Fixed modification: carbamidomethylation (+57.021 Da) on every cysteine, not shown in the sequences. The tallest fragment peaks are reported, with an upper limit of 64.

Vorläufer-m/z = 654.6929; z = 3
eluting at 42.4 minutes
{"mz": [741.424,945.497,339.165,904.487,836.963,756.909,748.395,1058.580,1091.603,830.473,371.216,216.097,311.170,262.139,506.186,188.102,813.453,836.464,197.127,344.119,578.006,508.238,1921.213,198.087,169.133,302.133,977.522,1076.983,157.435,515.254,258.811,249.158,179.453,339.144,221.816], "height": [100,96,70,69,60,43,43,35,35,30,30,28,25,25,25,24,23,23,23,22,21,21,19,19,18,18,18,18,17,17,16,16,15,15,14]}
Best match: RAETGIIYIDEVDKIAR 0.90
Mods: none | Theoretical neutral mass: 1961.0582 Da | Precursor error: -0.7 ppm | Matched intensity: 36% | Bond coverage: 5 of 16 | From protein: ATP-dependent Clp protease ATP-binding subunit ClpX (clpX, A0R196) | Species: Mycolicibacterium smegmatis
Peaks accounted for:
  830.473 y7
  945.497 y8
  1058.580 y9
  515.254 b5
  741.424 b7
  371.216 b7++
  904.487 b8
  302.133 AET internal

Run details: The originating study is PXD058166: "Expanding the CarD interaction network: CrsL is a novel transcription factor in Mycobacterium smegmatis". Sampled organism(s): Mycolicibacterium smegmatis. Sample details: material: cells; genotype: wild type (untagged); time: stationary phase (24 h); medium: Middlebrook 7H9 with 0.2% glycerol and 0.05% Tween 80; extract: anti-FLAG immunoprecipitation eluate. Proteins were subjected to digestion with trypsin. How were the spectra acquired? On Orbitrap Fusion Lumos, using HCD.